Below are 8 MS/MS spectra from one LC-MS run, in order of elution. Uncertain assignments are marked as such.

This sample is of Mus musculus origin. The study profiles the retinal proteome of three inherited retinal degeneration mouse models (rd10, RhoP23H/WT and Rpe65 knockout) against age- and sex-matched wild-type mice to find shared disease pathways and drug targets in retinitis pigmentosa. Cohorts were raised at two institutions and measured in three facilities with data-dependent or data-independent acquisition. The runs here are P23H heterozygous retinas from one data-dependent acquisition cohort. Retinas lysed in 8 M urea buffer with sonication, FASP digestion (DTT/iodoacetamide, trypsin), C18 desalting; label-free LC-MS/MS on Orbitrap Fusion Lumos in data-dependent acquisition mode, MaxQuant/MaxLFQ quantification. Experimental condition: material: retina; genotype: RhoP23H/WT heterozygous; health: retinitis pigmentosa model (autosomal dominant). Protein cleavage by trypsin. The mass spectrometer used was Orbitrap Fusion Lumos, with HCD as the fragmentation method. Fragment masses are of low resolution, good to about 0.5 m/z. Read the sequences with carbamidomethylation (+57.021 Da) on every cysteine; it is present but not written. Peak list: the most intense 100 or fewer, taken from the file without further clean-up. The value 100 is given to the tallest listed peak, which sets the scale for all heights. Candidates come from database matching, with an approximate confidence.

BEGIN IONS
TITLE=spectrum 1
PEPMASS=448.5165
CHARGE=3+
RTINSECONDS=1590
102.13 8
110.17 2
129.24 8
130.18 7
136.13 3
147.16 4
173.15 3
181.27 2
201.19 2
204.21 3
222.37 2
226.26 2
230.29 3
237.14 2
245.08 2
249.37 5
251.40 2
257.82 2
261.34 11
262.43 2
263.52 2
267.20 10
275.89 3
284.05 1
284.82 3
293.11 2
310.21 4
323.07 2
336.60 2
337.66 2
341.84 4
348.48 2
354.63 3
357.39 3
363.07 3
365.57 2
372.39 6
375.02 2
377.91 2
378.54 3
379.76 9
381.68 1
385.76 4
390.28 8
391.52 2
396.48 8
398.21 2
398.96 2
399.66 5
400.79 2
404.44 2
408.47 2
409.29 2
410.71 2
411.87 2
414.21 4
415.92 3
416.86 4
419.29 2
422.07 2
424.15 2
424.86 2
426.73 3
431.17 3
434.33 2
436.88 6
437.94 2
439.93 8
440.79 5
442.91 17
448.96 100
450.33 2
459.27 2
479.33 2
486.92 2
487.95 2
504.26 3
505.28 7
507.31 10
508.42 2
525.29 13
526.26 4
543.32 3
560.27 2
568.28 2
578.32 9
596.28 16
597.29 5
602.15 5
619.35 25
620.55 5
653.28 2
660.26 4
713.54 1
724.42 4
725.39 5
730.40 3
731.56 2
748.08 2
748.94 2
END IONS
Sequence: KECNEDCNFK [85%]; other [15%]
PTMs: only the fixed ones; Order taken from the database: K1-D6, C7-F9
Fragment ions:
442.91 → prec-H2O+++
379.76 → b(6)-H2O++
147.16 → y(1)
568.28 → y(4)

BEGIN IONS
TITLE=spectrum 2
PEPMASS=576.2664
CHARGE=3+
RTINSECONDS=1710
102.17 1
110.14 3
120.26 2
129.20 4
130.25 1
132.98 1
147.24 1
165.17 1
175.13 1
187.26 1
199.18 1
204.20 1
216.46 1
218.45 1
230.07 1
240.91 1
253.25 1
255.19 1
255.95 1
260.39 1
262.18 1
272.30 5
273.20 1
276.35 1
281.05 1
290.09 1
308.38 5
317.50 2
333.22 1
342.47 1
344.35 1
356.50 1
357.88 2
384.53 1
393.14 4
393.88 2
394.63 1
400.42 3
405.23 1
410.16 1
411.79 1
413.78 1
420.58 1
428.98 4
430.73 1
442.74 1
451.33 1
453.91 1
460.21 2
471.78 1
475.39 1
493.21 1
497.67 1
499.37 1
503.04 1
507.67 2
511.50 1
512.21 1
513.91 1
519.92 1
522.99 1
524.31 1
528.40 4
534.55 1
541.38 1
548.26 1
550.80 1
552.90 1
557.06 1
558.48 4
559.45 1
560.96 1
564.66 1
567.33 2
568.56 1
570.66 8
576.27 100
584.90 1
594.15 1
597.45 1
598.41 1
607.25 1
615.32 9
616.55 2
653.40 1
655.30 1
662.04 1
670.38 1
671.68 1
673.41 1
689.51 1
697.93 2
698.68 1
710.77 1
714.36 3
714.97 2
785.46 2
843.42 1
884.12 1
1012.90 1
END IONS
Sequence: CEDHQDVEVSQKPR [99%]
PTMs: only the fixed ones; Order taken from the database: C1-E2, H4-Q5
Fragment ions:
615.32 → y(5)
570.66 → prec-H2O+++
272.30 → y(2)
308.38 → y(5)++
393.14 → b(6)++
528.40 → y(4)
400.42 → y(3)
110.14 → immonium H
714.36 → y(6)
785.46 → b(6)
442.74 → b(7)++
175.13 → y(1)
471.78 → y(8)++
670.38 → b(5)
843.42 → y(7)
597.45 → y(5)-H2O
262.18 → a(2)
557.06 → b(9)++
662.04 → y(11)++
405.23 → b(3)
524.31 → b(4)-H2O
290.09 → b(2)

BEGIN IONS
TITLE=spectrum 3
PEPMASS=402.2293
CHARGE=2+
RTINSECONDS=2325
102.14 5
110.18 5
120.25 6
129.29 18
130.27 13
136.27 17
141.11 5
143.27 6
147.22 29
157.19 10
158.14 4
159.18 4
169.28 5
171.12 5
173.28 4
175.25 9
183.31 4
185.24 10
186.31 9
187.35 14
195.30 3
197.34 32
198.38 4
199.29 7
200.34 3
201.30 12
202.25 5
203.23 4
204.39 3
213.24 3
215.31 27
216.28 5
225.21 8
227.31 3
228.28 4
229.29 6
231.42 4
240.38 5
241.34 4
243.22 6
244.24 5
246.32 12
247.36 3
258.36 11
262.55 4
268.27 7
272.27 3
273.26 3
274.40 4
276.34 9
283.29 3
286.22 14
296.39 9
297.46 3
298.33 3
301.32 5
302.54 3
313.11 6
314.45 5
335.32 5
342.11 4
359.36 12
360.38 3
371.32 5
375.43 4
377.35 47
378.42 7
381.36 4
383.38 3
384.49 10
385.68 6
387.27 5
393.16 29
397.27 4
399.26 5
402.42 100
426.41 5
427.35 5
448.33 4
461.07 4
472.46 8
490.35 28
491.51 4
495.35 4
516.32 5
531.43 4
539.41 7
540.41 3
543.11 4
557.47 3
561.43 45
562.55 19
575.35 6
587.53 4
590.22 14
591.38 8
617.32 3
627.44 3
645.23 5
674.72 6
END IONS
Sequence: ELALTEK [98%]
PTMs: none; Order taken from the database: E1-L2
Fragment ions:
377.35 → y(3)
561.43 → y(5)
147.22 → y(1)
393.16 → prec-H2O++
490.35 → y(4)
215.31 → a(2)
562.55 → y(5) 13C
129.29 → y(1)-H2O
286.22 → a(3)
276.34 → y(2)
225.21 → b(2)-H2O
378.42 → y(3) 13C
243.22 → b(2)
102.14 → a(1)
427.35 → b(4)
491.51 → y(4) 13C

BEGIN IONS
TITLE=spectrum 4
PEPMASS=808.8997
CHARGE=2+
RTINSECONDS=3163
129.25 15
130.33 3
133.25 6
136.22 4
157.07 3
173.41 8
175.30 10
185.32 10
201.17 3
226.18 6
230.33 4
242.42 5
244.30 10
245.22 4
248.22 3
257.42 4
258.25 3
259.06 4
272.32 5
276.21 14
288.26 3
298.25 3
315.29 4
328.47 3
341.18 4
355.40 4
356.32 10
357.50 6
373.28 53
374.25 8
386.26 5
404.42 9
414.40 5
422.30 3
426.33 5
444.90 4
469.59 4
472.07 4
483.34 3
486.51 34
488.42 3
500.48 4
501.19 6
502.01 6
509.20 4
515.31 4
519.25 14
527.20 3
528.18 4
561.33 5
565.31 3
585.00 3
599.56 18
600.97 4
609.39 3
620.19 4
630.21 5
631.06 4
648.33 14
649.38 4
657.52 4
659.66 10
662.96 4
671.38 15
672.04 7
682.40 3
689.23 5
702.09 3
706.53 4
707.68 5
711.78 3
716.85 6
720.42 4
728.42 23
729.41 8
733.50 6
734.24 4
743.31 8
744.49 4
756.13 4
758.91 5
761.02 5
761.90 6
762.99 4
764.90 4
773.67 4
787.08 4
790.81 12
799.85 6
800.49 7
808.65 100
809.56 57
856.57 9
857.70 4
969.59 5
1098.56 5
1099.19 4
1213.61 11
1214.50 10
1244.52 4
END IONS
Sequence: CDKDEIQEILPTR [99%]
PTMs: only the fixed ones; Order taken from the database: C1-K3, P11-T12
Fragment ions:
373.28 → y(3)
486.51 → y(4)
728.42 → y(6)
599.56 → y(5)
671.38 → y(11)++ or b(11)++
276.21 → y(2) or b(2)
648.33 → b(5)
519.25 → b(4)
1213.61 → y(10)
175.30 → y(1)
1214.50 → y(10) 13C
856.57 → y(7)
404.42 → b(3)
743.31 → b(6)-H2O
729.41 → y(6) 13C
374.25 → y(3) 13C
799.85 → prec-H2O++
501.19 → b(4)-H2O
133.25 → a(1)
386.26 → b(3)-H2O
1098.56 → y(9)
630.21 → b(5)-H2O
969.59 → y(8)
355.40 → y(3)-H2O
620.19 → a(5)
857.70 → y(7) 13C
649.38 → b(5) 13C
1244.52 → b(10)
248.22 → a(2)

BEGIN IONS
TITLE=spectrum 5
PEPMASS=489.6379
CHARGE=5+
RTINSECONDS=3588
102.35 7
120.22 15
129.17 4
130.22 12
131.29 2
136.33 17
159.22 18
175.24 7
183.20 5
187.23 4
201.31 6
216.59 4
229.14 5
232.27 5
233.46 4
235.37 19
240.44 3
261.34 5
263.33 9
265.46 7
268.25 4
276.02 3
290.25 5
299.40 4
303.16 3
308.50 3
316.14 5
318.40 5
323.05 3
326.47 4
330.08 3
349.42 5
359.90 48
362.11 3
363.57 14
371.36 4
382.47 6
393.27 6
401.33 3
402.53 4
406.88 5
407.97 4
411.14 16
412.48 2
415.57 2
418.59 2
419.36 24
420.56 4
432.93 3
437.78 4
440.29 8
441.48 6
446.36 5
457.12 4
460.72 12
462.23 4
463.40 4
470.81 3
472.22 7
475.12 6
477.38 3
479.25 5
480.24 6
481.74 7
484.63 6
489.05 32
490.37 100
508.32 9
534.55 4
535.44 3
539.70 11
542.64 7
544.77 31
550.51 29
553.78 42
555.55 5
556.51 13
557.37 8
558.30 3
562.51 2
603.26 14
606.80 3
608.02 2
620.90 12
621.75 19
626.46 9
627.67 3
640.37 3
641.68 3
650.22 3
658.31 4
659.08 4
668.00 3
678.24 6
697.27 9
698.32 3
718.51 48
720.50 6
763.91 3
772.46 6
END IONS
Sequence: YPGDHELLWEVEGVGHWHQR [99%]
PTMs: none; Order taken from the database: Y1-L7, L8-W9, V11-H16
Fragment ions:
159.22 → immonium W
556.51 → b(9)++
620.90 → b(10)++
626.46 → y(4)
440.29 → y(3)
175.24 → y(1)
290.25 → a(3)
406.88 → b(7)++
303.16 → y(2)

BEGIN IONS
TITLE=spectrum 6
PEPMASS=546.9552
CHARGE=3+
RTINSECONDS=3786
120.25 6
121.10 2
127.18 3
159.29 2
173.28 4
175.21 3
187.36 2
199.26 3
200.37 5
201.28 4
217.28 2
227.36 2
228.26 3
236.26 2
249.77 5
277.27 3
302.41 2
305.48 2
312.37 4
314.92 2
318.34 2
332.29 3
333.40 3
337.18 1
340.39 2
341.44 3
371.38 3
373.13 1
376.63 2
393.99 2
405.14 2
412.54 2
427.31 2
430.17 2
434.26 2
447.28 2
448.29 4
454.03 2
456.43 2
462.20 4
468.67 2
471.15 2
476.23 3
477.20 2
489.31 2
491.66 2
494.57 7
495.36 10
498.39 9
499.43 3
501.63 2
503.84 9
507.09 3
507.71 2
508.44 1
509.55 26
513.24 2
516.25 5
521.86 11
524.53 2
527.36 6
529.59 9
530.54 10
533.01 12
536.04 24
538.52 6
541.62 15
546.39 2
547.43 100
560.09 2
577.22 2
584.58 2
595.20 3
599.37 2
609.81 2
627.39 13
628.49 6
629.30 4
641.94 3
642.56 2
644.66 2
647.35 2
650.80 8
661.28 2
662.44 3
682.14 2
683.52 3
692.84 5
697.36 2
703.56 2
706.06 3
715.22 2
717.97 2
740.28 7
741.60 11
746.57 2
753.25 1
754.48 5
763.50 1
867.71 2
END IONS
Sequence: SSLPLGSLNKGSADHR [65%]; other [35%]
Fragment ions:
498.39 → b(5) or y(4)
312.37 → y(2)
427.31 → y(3)

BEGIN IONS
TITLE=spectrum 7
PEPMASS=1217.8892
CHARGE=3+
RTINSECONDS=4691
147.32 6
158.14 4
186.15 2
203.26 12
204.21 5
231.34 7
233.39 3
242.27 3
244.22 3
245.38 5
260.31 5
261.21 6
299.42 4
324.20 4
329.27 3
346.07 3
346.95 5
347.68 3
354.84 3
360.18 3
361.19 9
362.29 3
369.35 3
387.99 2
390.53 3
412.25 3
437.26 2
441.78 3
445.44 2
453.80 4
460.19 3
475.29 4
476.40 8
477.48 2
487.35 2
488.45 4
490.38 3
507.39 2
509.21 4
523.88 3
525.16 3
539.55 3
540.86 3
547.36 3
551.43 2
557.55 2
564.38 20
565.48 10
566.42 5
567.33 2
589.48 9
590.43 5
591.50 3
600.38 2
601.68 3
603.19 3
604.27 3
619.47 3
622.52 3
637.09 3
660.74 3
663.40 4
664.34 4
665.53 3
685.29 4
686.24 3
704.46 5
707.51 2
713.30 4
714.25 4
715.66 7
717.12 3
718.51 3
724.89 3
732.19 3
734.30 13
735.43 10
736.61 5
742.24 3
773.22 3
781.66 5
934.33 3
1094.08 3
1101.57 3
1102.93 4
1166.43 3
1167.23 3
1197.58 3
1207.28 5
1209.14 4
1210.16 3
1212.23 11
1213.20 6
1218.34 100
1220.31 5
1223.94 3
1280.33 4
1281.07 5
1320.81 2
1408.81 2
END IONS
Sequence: MVDEDQDEEEEKDSILGQLQNLQNM[+15.9949]DLDTIK [99%]
PTMs: oxidation on M25; Order taken from the database: M1-V2, D3-E4, D5-Q6, D7-Q18, L19-Q20, Q23-M25
Fragment ions:
203.26 → a(2)
1212.23 → prec-H2O+++
589.48 → y(5)
361.19 → y(3)
476.40 → y(4)
231.34 → b(2)
147.32 → y(1)
781.66 → y(13)++
260.31 → y(2)
704.46 → y(6)
1280.33 → b(22)++
475.29 → b(4)
242.27 → y(2)-H2O
718.51 → b(6)
1223.94 → b(21)++
362.29 → y(3) 13C
1320.81 → y(11)
477.48 → y(4) 13C

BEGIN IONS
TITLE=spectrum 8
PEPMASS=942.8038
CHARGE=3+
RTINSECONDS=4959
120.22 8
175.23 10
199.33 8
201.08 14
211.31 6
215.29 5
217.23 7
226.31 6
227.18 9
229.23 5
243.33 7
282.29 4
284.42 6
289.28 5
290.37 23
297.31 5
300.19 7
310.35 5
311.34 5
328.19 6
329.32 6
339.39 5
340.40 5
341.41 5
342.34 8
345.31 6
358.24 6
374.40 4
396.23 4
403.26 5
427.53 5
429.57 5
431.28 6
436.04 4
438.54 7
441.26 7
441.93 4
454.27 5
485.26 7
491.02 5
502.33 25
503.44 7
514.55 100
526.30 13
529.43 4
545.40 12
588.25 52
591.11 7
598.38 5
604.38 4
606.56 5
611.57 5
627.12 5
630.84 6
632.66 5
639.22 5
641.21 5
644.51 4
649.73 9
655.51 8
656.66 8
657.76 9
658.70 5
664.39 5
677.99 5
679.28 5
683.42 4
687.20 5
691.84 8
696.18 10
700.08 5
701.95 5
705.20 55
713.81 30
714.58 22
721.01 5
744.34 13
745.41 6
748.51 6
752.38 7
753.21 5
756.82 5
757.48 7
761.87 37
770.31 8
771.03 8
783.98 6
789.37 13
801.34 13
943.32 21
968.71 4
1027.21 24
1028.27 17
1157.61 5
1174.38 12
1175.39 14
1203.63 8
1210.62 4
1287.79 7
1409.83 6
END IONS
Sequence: EVLSGFHVVLEDTLLFPEGGGQPDDR [99%]
PTMs: none; Order taken from the database: E1-V2, S4-H7, L10-E11, D12-T13, P17-E18, G21-Q22, P23-D24
Fragment ions:
514.55 → y(10)++
705.20 → b(13)-H2O++
588.25 → y(11)++
761.87 → b(14)-H2O++ or b(14)-NH3++
713.81 → b(13)++
502.33 → y(4)
1027.21 → y(10)
290.37 → y(2)
1028.27 → y(10) 13C
201.08 → a(2)
801.34 → y(8)
744.34 → y(7)
1174.38 → y(11)
175.23 → y(1)
342.34 → b(3)
770.31 → b(7)
120.22 → immonium F
503.44 → y(4) 13C
752.38 → b(7)-H2O
745.41 → y(7) 13C
687.20 → y(6)
229.23 → b(2)
968.71 → b(9)
1210.62 → b(11)